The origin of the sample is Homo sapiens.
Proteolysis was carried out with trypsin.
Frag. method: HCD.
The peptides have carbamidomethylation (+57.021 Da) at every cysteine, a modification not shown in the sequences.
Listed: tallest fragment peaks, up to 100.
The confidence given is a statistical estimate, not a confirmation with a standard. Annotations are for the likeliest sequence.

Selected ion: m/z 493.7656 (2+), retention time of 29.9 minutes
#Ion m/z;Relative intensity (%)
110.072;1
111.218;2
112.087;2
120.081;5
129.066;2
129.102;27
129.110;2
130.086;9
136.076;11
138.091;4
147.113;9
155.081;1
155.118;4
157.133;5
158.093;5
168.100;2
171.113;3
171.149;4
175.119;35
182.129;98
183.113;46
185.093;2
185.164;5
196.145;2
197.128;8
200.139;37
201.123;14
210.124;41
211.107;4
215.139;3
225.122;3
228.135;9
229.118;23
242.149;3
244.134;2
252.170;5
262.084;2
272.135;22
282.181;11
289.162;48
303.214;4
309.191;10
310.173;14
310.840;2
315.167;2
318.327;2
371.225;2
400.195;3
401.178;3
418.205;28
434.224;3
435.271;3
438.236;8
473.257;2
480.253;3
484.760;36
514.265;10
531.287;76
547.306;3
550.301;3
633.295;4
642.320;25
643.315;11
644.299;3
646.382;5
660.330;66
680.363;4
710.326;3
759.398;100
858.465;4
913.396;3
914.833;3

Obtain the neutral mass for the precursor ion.
A neutral mass of 985.517 Da follows from (m/z − 1.00728) × 2.

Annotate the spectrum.
759.398 [y6], 531.287 [y4], 660.330 [y5], 289.162 [y2], 210.124 [b2-H2O], 200.139 [a2], 484.760 [precursor-H2O^2], 175.119 [y1], 418.205 [y3], 642.320 [y5-H2O], 229.118 [VE internal], 272.135 [y2-NH3], 310.173 [b3-NH3], 201.123 [VE-CO internal], 309.191 [b3-H2O], 514.265 [y4-NH3], 228.135 [b2], 438.236 [b4-H2O], 158.093 [y1-NH3], 211.107 [b2-NH3], 858.465 [y7], 680.363 [b6-H2O], 401.178 [y3-NH3], 400.195 [y3-H2O], 112.087 [immonium R-NH3]

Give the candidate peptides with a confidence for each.
  QVVELQ[Deamidated]NR 99%

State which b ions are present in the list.
b2.

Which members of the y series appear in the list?
y1, y2, y3, y4, y5, y6 and y7.